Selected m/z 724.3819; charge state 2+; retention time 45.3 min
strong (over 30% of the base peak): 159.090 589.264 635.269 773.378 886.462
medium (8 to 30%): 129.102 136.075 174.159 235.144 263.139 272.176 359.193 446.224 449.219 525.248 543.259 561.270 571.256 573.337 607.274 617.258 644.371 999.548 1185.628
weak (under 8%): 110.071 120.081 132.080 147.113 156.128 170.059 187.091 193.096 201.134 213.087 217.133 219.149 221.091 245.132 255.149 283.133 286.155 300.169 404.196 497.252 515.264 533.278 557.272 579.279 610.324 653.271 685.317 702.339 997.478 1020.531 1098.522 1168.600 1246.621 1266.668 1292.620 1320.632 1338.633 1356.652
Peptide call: YVWILAQQSPDK 99%
Elemental formula: C68H102N16O19 | Explained intensity: 39% | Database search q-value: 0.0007 | Precursor neutral mass: 1446.749 Da | Order not shown by the fragments: Y1-V2, P10-D11
Annotation: {"129.102": "y(1)-H2O", "136.075": "imm(Y)", "147.113": "y(1)", "159.090": "imm(W)", "235.144": "a(2)", "263.139": "b(2)", "359.193": "y(3)", "446.224": "y(4)", "449.219": "b(3)", "685.317": "y(6)-NH3", "702.339": "y(6)", "773.378": "y(7)", "886.462": "y(8)", "999.548": "y(9)", "1185.628": "y(10)"}

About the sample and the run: The protein sample was treated with trypsin for digestion.